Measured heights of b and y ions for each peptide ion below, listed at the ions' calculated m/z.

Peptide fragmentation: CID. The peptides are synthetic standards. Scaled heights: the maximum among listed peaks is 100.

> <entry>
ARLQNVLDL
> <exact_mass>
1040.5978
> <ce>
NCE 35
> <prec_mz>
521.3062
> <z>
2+
228.146 = 2 (b2)
235.148 = 1 (b4^2)
247.129 = 40 (y2)
292.169 = 1 (b5^2)
341.703 = 7 (b6^2)
360.213 = 17 (y3)
398.245 = 14 (b7^2)
455.759 = 100 (b8^2)
459.281 = 5 (y4)
469.288 = 8 (b4)
485.788 = 1 (y8^2)
573.324 = 5 (y5)
583.331 = 7 (b5)
682.399 = 37 (b6)
701.383 = 1 (y6)
795.484 = 75 (b7)
814.467 = 3 (y7)
910.510 = 20 (b8)

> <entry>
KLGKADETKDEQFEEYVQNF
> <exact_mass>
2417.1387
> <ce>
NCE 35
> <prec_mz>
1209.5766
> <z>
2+
408.188 = 5 (y3)
427.303 = 5 (b4)
498.340 = 1 (b5)
507.256 = 3 (y4)
608.314 = 1 (b11^2)
613.367 = 17 (b6)
670.320 = 6 (y5)
672.344 = 1 (b12^2)
742.409 = 15 (b7)
788.352 = 1 (y12^2)
799.362 = 3 (y6)
810.399 = 3 (b14^2)
838.876 = 1 (y13^2)
843.457 = 14 (b8)
874.921 = 4 (b15^2)
903.397 = 1 (y14^2)
928.405 = 4 (y7)
956.452 = 20 (b16^2)
971.552 = 23 (b9)
996.429 = 2 (y16^2)
1005.986 = 59 (b17^2)
1070.016 = 68 (b18^2)
1075.473 = 5 (y8)
1086.579 = 38 (b10)
1088.987 = 16 (y18^2)
1127.037 = 100 (b19^2)
1145.529 = 29 (y19^2)
1215.622 = 6 (b11)
1332.574 = 7 (y10)
1343.680 = 21 (b12)
1447.601 = 2 (y11)
1490.749 = 22 (b13)
1575.696 = 9 (y12)
1619.791 = 23 (b14)
1676.744 = 13 (y13)
1748.834 = 32 (b15)
1805.786 = 17 (y14)
1911.897 = 16 (b16)
1920.813 = 6 (y15)
1991.850 = 5 (y16)

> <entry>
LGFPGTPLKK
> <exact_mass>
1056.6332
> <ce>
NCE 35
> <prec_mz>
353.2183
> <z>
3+
138.108 = 1 (y2^2)
147.113 = 5 (y1)
171.113 = 15 (b2)
243.176 = 25 (y4^2)
275.208 = 6 (y2)
293.700 = 3 (y5^2)
318.181 = 10 (b3)
322.211 = 3 (y6^2)
370.737 = 59 (y7^2)
388.292 = 3 (y3)
415.234 = 8 (b4)
444.271 = 55 (y8^2)
456.271 = 2 (b9^2)
472.782 = 100 (y9^2)
485.345 = 22 (y4)
573.303 = 4 (b6)
586.392 = 1 (y5)
643.414 = 1 (y6)
670.356 = 1 (b7)
740.466 = 3 (y7)
783.440 = 1 (b8)

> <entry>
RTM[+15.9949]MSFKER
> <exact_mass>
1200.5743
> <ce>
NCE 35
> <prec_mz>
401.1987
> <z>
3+
175.119 = 100 (y1)
203.099 = 7 (b3^2)
258.156 = 9 (b2)
268.620 = 19 (b4^2)
290.166 = 29 (y4^2)
304.162 = 61 (y2)
312.136 = 17 (b5^2)
333.682 = 22 (y5^2)
385.670 = 79 (b6^2)
405.191 = 16 (b3)
432.257 = 90 (y3)
449.717 = 7 (b7^2)
514.239 = 94 (b8^2)
523.244 = 39 (y8^2)
536.232 = 47 (b4)
579.325 = 47 (y4)
623.264 = 23 (b5)
666.357 = 28 (y5)
770.332 = 17 (b6)
797.397 = 2 (y6)
898.427 = 1 (b7)
944.433 = 3 (y7)

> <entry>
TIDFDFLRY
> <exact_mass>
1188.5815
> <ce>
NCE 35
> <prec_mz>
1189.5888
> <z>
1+
338.182 = 1 (y2)
451.266 = 1 (y3)
477.234 = 1 (b4)
592.261 = 1 (b5)
598.335 = 60 (y4)
713.362 = 2 (y5)
739.330 = 1 (b6)
852.414 = 1 (b7)
860.430 = 100 (y6)
975.457 = 4 (y7)
1008.515 = 15 (b8)
1088.541 = 1 (y8)

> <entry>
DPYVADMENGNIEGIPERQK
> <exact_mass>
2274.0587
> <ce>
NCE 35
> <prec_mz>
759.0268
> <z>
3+
275.171 = 1 (y2)
329.188 = 3 (y5^2)
376.150 = 14 (b3)
414.240 = 2 (y7^2)
431.272 = 1 (y3)
475.219 = 12 (b4)
478.762 = 1 (y8^2)
535.304 = 1 (y9^2)
546.256 = 7 (b5)
560.315 = 1 (y4)
592.325 = 1 (y10^2)
620.836 = 4 (y11^2)
657.368 = 6 (y5)
661.283 = 3 (b6)
677.857 = 8 (y12^2)
742.379 = 13 (y13^2)
770.452 = 1 (y6)
792.323 = 3 (b7)
807.899 = 10 (y14^2)
827.473 = 2 (y7)
865.412 = 26 (y15^2)
900.931 = 100 (y16^2)
921.366 = 2 (b8)
950.465 = 24 (y17^2)
956.516 = 1 (y8)
1031.997 = 12 (y18^2)
1035.409 = 1 (b9)
1064.984 = 1 (b19^2)
1069.600 = 1 (y9)
1080.523 = 1 (y19^2)
1092.430 = 1 (b10)
1183.643 = 1 (y10)
1206.473 = 1 (b11)
1240.664 = 3 (y11)
1319.557 = 1 (b12)
1354.707 = 1 (y12)
1448.600 = 1 (b13)
1505.621 = 1 (b14)
1618.705 = 1 (b15)

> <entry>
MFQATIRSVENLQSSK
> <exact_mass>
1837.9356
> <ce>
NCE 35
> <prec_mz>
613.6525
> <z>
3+
225.121 = 1 (y4^2)
234.145 = 2 (y2)
279.116 = 9 (b2)
321.177 = 3 (y3)
403.206 = 3 (y7^2)
407.175 = 7 (b3)
424.726 = 6 (b7^2)
449.235 = 13 (y4)
452.740 = 2 (y8^2)
468.242 = 8 (b8^2)
478.212 = 7 (b4)
496.256 = 6 (y9^2)
517.776 = 7 (b9^2)
562.320 = 6 (y5)
574.307 = 11 (y10^2)
579.260 = 14 (b5)
582.298 = 17 (b10^2)
630.849 = 11 (y11^2)
639.319 = 2 (b11^2)
676.362 = 7 (y6)
681.373 = 24 (y12^2)
692.344 = 10 (b6)
695.861 = 9 (b12^2)
716.891 = 60 (y13^2)
759.890 = 3 (b13^2)
780.921 = 100 (y14^2)
803.406 = 4 (b14^2)
805.405 = 18 (y7)
846.922 = 14 (b15^2)
848.445 = 3 (b7)
854.455 = 40 (y15^2)
904.473 = 1 (y8)
935.477 = 1 (b8)
991.505 = 3 (y9)
1034.545 = 1 (b9)
1163.588 = 1 (b10)
1260.691 = 1 (y11)
1432.775 = 1 (y13)
1560.834 = 1 (y14)

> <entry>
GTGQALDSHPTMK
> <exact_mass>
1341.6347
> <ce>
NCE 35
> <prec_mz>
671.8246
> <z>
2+
216.098 = 1 (b3)
278.153 = 5 (y2)
344.156 = 6 (b4)
350.676 = 1 (y6^2)
379.201 = 8 (y3)
408.189 = 2 (y7^2)
415.194 = 9 (b5)
434.201 = 1 (b9^2)
464.731 = 5 (y8^2)
476.254 = 100 (y4)
482.728 = 2 (b10^2)
500.250 = 9 (y9^2)
528.278 = 7 (b6)
533.252 = 4 (b11^2)
564.279 = 7 (y10^2)
592.790 = 76 (y11^2)
613.313 = 14 (y5)
643.305 = 27 (b7)
643.314 = 27 (y12^2)
700.345 = 68 (y6)
730.337 = 6 (b8)
815.372 = 93 (y7)
867.396 = 93 (b9)
928.456 = 72 (y8)
964.448 = 5 (b10)
999.493 = 59 (y9)
1065.496 = 6 (b11)
1127.551 = 2 (y10)
1184.573 = 5 (y11)
1196.536 = 18 (b12)

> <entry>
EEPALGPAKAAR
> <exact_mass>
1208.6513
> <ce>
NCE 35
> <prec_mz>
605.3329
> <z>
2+
175.119 = 1 (y1)
246.156 = 1 (y2)
259.092 = 1 (b2)
307.193 = 1 (y6^2)
317.193 = 1 (y3)
335.703 = 1 (y7^2)
356.145 = 1 (b3)
392.245 = 5 (y8^2)
427.182 = 2 (b4)
427.764 = 2 (y9^2)
445.288 = 1 (y4)
447.240 = 1 (b9^2)
476.290 = 100 (y10^2)
482.759 = 1 (b10^2)
516.325 = 1 (y5)
518.277 = 1 (b11^2)
540.266 = 9 (b5)
540.812 = 9 (y11^2)
613.378 = 9 (y6)
670.399 = 27 (y7)
694.341 = 1 (b7)
765.378 = 1 (b8)
783.484 = 6 (y8)
854.521 = 2 (y9)
893.473 = 1 (b9)
951.573 = 7 (y10)
964.510 = 1 (b10)
1035.547 = 1 (b11)
1080.616 = 1 (y11)

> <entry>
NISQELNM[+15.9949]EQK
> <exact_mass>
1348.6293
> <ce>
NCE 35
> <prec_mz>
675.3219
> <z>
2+
228.134 = 16 (b2)
275.171 = 3 (y2)
315.166 = 4 (b3)
404.214 = 7 (y3)
443.225 = 2 (b4)
454.213 = 1 (y7^2)
518.242 = 3 (y8^2)
551.249 = 12 (y4)
561.758 = 56 (y9^2)
572.267 = 15 (b5)
618.300 = 9 (y10^2)
665.292 = 34 (y5)
685.352 = 11 (b6)
778.376 = 23 (y6)
799.394 = 6 (b7)
907.419 = 31 (y7)
946.430 = 10 (b8)
1035.478 = 19 (y8)
1075.472 = 6 (b9)
1122.510 = 100 (y9)
1203.531 = 17 (b10)

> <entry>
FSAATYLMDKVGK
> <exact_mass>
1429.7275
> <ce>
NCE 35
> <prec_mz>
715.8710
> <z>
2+
204.134 = 3 (y2)
235.108 = 5 (b2)
303.203 = 18 (y3)
306.145 = 9 (b3)
339.186 = 1 (y6^2)
377.182 = 10 (b4)
431.298 = 59 (y4)
477.260 = 3 (y8^2)
478.230 = 6 (b5)
527.784 = 14 (y9^2)
546.325 = 28 (y5)
563.302 = 30 (y10^2)
598.821 = 82 (y11^2)
614.308 = 4 (b11^2)
641.293 = 15 (b6)
642.337 = 49 (y12^2)
642.818 = 49 (b12^2)
677.365 = 81 (y6)
754.377 = 12 (b7)
790.449 = 86 (y7)
885.417 = 7 (b8)
953.512 = 100 (y8)
1000.444 = 77 (b9)
1054.560 = 96 (y9)
1125.597 = 26 (y10)
1128.539 = 24 (b10)
1196.634 = 11 (y11)
1227.608 = 45 (b11)
1283.666 = 7 (y12)
1284.629 = 24 (b12)

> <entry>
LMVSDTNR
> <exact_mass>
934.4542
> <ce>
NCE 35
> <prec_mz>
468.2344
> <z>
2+
175.119 = 2 (y1)
245.132 = 42 (b2)
253.122 = 1 (y4^2)
289.162 = 1 (y2)
344.200 = 13 (b3)
346.172 = 6 (y6^2)
390.210 = 5 (y3)
411.692 = 4 (y7^2)
431.232 = 3 (b4)
505.237 = 8 (y4)
546.259 = 2 (b5)
592.269 = 43 (y5)
647.307 = 1 (b6)
691.337 = 100 (y6)
761.350 = 1 (b7)
822.377 = 3 (y7)

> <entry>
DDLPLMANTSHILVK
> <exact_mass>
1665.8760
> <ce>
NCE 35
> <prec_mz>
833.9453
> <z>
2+
246.181 = 1 (y2)
344.145 = 1 (b3)
359.265 = 6 (y3)
399.248 = 1 (y7^2)
441.198 = 3 (b4)
456.269 = 1 (y8^2)
472.349 = 4 (y4)
554.282 = 7 (b5)
557.308 = 5 (y10^2)
598.274 = 2 (b11^2)
609.408 = 4 (y5)
613.850 = 2 (y11^2)
654.816 = 4 (b12^2)
662.376 = 100 (y12^2)
685.323 = 6 (b6)
696.440 = 11 (y6)
711.358 = 3 (b13^2)
718.918 = 39 (y13^2)
756.360 = 6 (b7)
760.893 = 24 (b14^2)
776.432 = 16 (y14^2)
797.488 = 8 (y7)
870.403 = 1 (b8)
911.531 = 19 (y8)
971.450 = 2 (b9)
982.568 = 33 (y9)
1058.482 = 1 (b10)
1113.609 = 21 (y10)
1195.541 = 3 (b11)
1226.693 = 5 (y11)
1308.625 = 8 (b12)
1323.745 = 13 (y12)
1421.709 = 7 (b13)
1436.829 = 1 (y13)
1520.778 = 11 (b14)

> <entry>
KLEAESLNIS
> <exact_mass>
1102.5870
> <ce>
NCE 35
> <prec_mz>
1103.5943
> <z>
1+
371.229 = 1 (b3)
442.266 = 1 (b4)
446.261 = 1 (y4)
533.293 = 1 (y5)
571.309 = 5 (b5)
658.341 = 2 (b6)
662.336 = 1 (y6)
733.373 = 1 (y7)
771.425 = 15 (b7)
862.415 = 1 (y8)
885.468 = 19 (b8)
975.499 = 1 (y9)
998.552 = 100 (b9)